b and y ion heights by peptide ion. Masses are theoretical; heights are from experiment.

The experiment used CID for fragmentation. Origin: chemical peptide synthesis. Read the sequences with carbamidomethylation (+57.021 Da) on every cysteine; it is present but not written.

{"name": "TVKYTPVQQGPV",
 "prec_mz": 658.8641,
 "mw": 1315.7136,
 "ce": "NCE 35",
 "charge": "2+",
 "peakList": [[1116.605,10,"y_10"],[1102.589,16,"b_10"],[1045.568,16,"b_9"],[988.510,16,"y_9"],[917.509,18,"b_8"],[825.446,9,"y_8"],[789.451,19,"b_7"],[724.399,100,"y_7"],[690.382,1,"b_6"],[627.346,6,"y_6"],[608.340,2,"y_11^2"],[600.325,6,"b_11^2"],[593.329,87,"b_5"],[558.806,18,"y_10^2"],[551.798,3,"b_10^2"],[528.278,18,"y_5"],[523.287,1,"b_9^2"],[492.282,6,"b_4"],[400.219,10,"y_4"],[329.218,7,"b_3"],[272.160,7,"y_3"],[215.139,7,"y_2"]]}

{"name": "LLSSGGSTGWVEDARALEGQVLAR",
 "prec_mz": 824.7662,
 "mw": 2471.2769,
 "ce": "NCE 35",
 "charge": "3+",
 "peakList": [[1180.104,2,"y_23^2"],[1123.562,100,"y_22^2"],[1080.046,26,"y_21^2"],[1045.531,2,"b_11"],[1036.530,34,"y_20^2"],[1008.019,24,"y_19^2"],[979.508,13,"y_18^2"],[935.992,17,"y_17^2"],[885.515,21,"y_8"],[856.958,8,"y_15^2"],[772.431,3,"y_7"],[763.918,11,"y_14^2"],[714.384,8,"y_13^2"],[703.362,1,"b_8"],[649.862,2,"y_12^2"],[643.389,4,"y_6"],[592.349,13,"y_11^2"],[556.830,1,"y_10^2"],[314.207,1,"b_3"]]}

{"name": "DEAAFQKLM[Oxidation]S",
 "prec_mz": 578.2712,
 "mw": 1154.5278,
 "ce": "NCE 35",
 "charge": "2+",
 "peakList": [[911.466,12,"y_8"],[903.457,25,"b_8"],[840.428,21,"y_7"],[790.373,6,"b_7"],[769.391,49,"y_6"],[662.278,11,"b_6"],[622.323,28,"y_5"],[534.219,19,"b_5"],[525.750,100,"b_9^2"],[520.758,2,"y_9^2"],[494.264,31,"y_4"],[456.236,10,"y_8^2"],[452.232,4,"b_8^2"],[420.718,1,"y_7^2"],[395.690,2,"b_7^2"],[387.151,25,"b_4"],[385.199,3,"y_6^2"],[366.169,4,"y_3"],[316.114,26,"b_3"],[253.085,10,"y_2"],[245.077,18,"b_2"]]}

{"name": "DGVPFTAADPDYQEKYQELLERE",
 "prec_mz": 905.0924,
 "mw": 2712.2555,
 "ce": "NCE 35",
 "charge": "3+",
 "peakList": [[1221.577,100,"y_20^2"],[1173.050,4,"y_19^2"],[1099.516,20,"y_18^2"],[1048.992,12,"y_17^2"],[1013.474,16,"y_16^2"],[977.955,12,"y_15^2"],[920.442,20,"y_14^2"]]}

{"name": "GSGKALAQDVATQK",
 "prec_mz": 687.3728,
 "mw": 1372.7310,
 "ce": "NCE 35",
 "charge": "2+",
 "peakList": [[1227.633,13,"b_13"],[1099.574,16,"b_12"],[1044.568,71,"y_10"],[998.527,24,"b_11"],[973.531,68,"y_9"],[927.489,21,"b_10"],[860.447,100,"y_8"],[828.421,34,"b_9"],[789.410,34,"y_7"],[713.394,11,"b_8"],[661.352,39,"y_6"],[658.862,16,"y_13^2"],[615.346,26,"y_12^2"],[614.320,16,"b_13^2"],[586.835,21,"y_11^2"],[585.336,29,"b_7"],[550.291,5,"b_12^2"],[546.325,45,"y_5"],[514.298,39,"b_6"],[487.269,5,"y_9^2"],[447.256,18,"y_4"],[430.727,5,"y_8^2"],[414.714,3,"b_9^2"],[401.214,21,"b_5"],[376.219,16,"y_3"],[330.177,8,"b_4"],[275.171,5,"y_2"]]}